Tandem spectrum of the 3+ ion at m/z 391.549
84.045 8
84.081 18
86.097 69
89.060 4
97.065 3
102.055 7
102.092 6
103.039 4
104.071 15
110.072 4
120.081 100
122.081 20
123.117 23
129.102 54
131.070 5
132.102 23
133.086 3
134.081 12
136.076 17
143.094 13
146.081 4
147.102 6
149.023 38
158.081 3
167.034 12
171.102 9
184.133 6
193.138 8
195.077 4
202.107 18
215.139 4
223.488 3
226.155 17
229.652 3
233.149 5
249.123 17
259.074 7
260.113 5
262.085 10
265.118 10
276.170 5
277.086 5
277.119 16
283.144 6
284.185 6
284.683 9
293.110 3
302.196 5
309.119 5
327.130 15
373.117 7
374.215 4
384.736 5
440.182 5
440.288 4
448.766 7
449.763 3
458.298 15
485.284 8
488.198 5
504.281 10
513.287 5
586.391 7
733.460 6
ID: FEYFKPKTL, 99%
Modifications: none | Chemical formula: C59H85N11O14 | Intensity explained: 50% | Backbone bonds with an ion: 7 of 8 | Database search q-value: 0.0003 | From protein: Calcineurin-binding protein cabin-1 (CABIN1, Q9Y6J0) | Taxon: Homo sapiens | Neutral mass: 1171.625 Da
Labelled peaks: immonium E-H2O at 84.05, immonium K-NH3 at 84.08, immonium L/I at 86.10, immonium E at 102.06, immonium F at 120.08, y1 at 132.10, immonium Y at 136.08, y2-H2O at 215.14, KP internal at 226.16, y4(2+) at 229.65, y2 at 233.15, a2 at 249.12, EY-CO internal at 265.12, FK internal at 276.17, b2 at 277.12, EY internal at 293.11, b3 at 440.18, y4-H2O at 440.29, y7(2+) at 448.77, y4 at 458.30, y8-H2O(2+) at 504.28, y8(2+) at 513.29, y5 at 586.39, y6 at 733.46

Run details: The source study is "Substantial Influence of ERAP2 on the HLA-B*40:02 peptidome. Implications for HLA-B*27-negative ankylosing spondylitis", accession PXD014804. Source organism: Homo sapiens. The sample: strain: HMy2.C1R transfected with HLA-B*40:02; material: B lymphoblastoid cells; extract: HLA class I-bound peptides (W6/32 immunoaffinity, acid elution). There was no protease digestion in this experiment. Instrument: Q Exactive, HCD.